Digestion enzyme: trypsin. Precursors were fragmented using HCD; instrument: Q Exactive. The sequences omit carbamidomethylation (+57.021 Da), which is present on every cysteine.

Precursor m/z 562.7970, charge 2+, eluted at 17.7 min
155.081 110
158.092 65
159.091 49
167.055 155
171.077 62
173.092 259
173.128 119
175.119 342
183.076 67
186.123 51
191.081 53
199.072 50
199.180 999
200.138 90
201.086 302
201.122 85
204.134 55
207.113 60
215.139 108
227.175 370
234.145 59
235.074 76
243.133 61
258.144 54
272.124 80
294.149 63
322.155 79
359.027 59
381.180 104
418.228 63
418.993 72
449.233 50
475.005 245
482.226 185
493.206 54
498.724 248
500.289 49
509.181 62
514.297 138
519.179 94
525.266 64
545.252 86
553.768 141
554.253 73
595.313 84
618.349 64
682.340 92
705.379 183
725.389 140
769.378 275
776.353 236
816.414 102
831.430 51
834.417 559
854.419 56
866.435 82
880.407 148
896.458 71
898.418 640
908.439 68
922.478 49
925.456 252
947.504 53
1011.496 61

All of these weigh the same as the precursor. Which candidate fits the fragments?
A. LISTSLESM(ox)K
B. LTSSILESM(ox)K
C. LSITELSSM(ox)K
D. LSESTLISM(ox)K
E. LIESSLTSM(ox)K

E, that is, LIESSLTSM(ox)K.

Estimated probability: 99%
Interpreted peaks:
199.18	a2
898.42	y8
834.42	y8-CH4SO
227.18	b2
769.38	y7
482.23	y4
705.38	y7-CH4SO
880.41	y8-H2O
381.18	y3
682.34	y6
595.31	y5
294.15	y2
418.23	y4-CH4SO
1011.50	y9
947.50	y9-CH4SO
831.43	b8